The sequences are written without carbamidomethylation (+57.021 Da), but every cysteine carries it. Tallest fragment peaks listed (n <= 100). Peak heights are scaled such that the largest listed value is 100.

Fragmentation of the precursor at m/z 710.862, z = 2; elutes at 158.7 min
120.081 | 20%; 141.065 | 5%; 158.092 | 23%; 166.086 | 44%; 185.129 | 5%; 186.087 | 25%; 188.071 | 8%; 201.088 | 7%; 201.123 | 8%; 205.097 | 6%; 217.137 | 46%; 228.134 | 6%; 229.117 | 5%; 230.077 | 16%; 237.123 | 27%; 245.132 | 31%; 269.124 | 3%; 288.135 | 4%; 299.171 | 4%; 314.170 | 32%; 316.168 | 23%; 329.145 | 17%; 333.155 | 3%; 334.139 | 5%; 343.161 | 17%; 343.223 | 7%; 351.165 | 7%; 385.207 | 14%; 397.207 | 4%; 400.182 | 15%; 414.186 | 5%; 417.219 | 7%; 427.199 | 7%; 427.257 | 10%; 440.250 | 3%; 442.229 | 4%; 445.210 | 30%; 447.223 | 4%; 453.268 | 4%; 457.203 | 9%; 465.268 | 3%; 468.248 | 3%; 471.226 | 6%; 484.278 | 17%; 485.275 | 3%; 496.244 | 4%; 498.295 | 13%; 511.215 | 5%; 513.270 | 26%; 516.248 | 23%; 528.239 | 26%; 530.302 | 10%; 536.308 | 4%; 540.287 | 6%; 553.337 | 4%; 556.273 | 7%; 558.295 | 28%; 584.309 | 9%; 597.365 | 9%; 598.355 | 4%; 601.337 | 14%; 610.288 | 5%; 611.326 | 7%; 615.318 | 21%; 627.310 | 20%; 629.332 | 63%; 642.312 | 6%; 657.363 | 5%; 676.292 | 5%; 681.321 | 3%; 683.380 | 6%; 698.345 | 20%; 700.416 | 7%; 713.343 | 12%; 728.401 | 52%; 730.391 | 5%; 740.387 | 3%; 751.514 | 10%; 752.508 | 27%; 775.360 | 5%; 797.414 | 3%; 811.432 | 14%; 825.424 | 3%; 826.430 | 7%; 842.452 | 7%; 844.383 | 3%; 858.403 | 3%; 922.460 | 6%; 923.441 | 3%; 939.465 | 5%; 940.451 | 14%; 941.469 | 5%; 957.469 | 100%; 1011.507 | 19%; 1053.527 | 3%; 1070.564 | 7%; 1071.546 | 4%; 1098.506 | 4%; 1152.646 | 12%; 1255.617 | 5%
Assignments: imm(F) = 120.081, NA-CO internal = 158.092, y1 = 166.086, LA internal = 185.129, NA internal = 186.087, AE internal = 201.088, DI-CO internal = 201.123, a2 = 217.137, IN internal = 228.134, DI internal = 229.117, ND internal = 230.077, y2 = 237.123, b2 = 245.132, INA internal = 299.171, LAE internal = 314.170, b3 = 316.168, VND internal = 329.145, y3-H2O = 333.155, y3-NH3 = 334.139, NDI internal = 343.161, y3 = 351.165, AELA internal = 385.207, AVND internal = 400.182, a4 = 417.219, b4-H2O = 427.199, LAEL internal = 427.257, VNDI internal = 442.229, b4 = 445.210, y4-NH3 = 447.223, NDIN internal = 457.203, a5 = 530.302, b5-H2O = 540.287, b5 = 558.295, a6 = 601.337, b6-H2O = 611.326, b6 = 629.332, y6-NH3 = 676.292, b7 = 728.401, y7-NH3 = 775.360, b8-NH3 = 825.424, b9-H2O = 939.465, b9-NH3 = 940.451, b9 = 957.469, b10-NH3 = 1053.527
Potential peptides:
1. MLAELAVNDINAF	99%
Calculated monoisotopic mass: 1419.7068 Da | Backbone bonds with an ion: 10 of 12 | Neutral mass: 1419.709 Da | Termini: one end was not made by the enzyme | Order taken from the database: M1-L2, N8-D9

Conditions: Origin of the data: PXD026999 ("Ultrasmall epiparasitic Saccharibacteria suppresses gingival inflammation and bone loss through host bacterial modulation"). Sample from Schaalia odontolytica. The sample: material: cell wall; medium: brain heart infusion (BHI) broth; time: 24 h growth; extract: mutanolysin-released cell wall proteins. Digestion: trypsin. Acquisition was done on Orbitrap Fusion.